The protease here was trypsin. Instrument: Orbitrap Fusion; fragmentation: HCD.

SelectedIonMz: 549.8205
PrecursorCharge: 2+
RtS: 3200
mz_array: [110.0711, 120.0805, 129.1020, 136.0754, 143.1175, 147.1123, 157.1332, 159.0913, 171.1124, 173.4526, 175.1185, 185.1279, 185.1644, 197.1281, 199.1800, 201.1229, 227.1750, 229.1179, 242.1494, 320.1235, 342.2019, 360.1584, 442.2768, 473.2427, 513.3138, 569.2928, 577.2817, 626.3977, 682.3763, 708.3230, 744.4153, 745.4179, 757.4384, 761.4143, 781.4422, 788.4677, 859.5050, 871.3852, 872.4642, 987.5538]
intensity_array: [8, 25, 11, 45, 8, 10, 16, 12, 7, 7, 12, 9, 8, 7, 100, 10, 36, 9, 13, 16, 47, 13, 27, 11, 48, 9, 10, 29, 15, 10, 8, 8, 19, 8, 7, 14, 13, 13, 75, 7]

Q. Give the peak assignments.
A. {"y1+": 175.1185, "y4+": 442.2768, "y5+": 513.3138, "y6+": 626.3977, "y7+": 757.4384, "y8+": 872.4642, "b2+": 227.1750, "b3+": 342.2019, "b4+": 473.2427, "a2+": 199.1800, "internal IG-CO": 143.1175, "internal IA-CO": 157.1332, "internal IG": 171.1124, "internal IA": 185.1279, "internal ID-CO": 201.1229, "internal ID": 229.1179, "internal IDM": 360.1584}

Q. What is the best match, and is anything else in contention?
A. IIDMIAPIGR
Probability: 99%

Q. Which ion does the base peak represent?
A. m/z 199.1800 corresponds to a2+, i.e. the first 2 residues (II), charge 1+, minus CO.

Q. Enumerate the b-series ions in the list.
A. b2, b3 and b4.

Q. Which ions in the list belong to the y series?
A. y1, y4, y5, y6, y7 and y8.